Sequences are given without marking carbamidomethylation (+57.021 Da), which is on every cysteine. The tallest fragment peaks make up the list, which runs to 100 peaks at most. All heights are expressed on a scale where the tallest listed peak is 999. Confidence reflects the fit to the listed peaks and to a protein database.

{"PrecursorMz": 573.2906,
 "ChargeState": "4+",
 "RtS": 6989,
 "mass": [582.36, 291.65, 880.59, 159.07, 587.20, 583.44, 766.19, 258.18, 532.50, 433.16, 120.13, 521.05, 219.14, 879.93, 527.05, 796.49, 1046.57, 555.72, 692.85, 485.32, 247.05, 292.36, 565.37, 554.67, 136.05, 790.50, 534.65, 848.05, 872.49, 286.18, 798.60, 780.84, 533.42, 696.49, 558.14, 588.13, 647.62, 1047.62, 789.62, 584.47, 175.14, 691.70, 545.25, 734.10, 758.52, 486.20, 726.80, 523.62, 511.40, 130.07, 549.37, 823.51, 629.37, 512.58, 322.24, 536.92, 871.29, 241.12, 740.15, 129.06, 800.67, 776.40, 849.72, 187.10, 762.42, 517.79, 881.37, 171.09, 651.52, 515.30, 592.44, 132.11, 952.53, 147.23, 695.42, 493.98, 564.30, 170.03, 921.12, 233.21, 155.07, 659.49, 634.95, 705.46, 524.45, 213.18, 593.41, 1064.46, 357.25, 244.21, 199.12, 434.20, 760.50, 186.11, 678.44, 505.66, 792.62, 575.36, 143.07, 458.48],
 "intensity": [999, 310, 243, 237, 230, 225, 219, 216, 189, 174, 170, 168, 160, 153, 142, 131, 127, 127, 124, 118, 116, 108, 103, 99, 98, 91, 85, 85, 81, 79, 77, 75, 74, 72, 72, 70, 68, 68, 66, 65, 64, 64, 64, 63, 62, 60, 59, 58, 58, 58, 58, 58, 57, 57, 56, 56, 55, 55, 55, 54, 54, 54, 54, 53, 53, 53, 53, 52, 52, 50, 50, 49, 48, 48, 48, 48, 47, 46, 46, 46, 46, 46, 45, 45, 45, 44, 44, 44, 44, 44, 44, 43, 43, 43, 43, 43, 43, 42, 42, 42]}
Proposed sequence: WVM[Oxidation]VPMM[Oxidation]SLHHLTIPYFR
Conf.: 0.70
Close rivals: WVM[Oxidation]VPM[Oxidation]MSLHHLTIPYFR (0.25)
The site of the modification is ambiguous.
Peak labels under the best match: y1 at 175.14 | y2 at 322.24 | y3 at 485.32 | y4 at 582.36 | y4(2+) at 291.65 | y5 at 695.42 | y6 at 796.49 | y8 at 1046.57 | y9(2+) at 592.44 | y11(2+) at 692.85 | y12(2+) at 766.19 | y14(2+) at 879.93 | y14(3+) at 587.20 | b2 at 286.18 | b5 at 629.37 | y4-17 at 565.37 | y5-17 at 678.44 | a2 at 258.18 | b3 or y10(3+) at 433.16 | y13(3+) or b9(2+) at 554.67 | F immonium at 120.13 | Y immonium at 136.05 | W immonium at 159.07 | y4 iso1 at 583.44 | y8 iso1 at 1047.62

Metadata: The sample was obtained from Homo sapiens. The sample: material: neuron-derived exosomes from blood plasma; clinical group: Parkinson disease; extract: L1CAM immunocapture, S-trap tryptic digest. Protein cleavage by trypsin. Recorded with HCD fragmentation (instrument: Orbitrap Fusion). Fragment m/z values are accurate only to about 0.5.